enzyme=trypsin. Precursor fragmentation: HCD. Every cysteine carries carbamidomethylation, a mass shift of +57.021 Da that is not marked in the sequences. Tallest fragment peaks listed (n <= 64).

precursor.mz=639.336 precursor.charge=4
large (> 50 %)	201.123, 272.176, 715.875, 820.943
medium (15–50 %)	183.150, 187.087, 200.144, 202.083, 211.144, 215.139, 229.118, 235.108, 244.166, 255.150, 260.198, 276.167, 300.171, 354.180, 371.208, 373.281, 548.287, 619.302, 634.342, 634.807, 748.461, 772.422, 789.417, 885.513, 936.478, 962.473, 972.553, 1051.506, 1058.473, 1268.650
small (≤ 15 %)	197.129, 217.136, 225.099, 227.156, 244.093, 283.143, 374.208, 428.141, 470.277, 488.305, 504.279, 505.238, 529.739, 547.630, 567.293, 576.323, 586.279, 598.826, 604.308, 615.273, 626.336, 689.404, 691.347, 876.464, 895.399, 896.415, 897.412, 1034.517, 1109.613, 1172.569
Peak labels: 260.198 -> y2, 373.281 -> y3, 488.305 -> y4, 748.461 -> y6, 885.513 -> y7, 972.553 -> y8, 1109.613 -> y9, 598.826 -> y10++, 634.342 -> y11++, 715.875 -> y12++, 772.422 -> y13++, 820.943 -> y14++, 547.630 -> y14+++, 300.171 -> b2, 371.208 -> b3, 470.277 -> b4, 876.464 -> y15-H2O++, 1034.517 -> y18-NH3++, 567.293 -> b5-NH3, 897.412 -> b8-NH3, 272.176 -> a2, 183.150 -> int PL-CO, 201.123 -> int ID-CO, 202.083 -> int NS, 211.144 -> int PL, 225.099 -> int SH, 229.118 -> int ID, 235.108 -> int YA, 244.093 -> int NE, 374.208 -> int PLY
Likeliest peptide: WIAVNSNEPLYASHSHFIDLLK (high)
PTMs: none | Formula: C119H176N30O33 | Monoisotopic mass: 2553.3016 Da | Intensity explained: 57%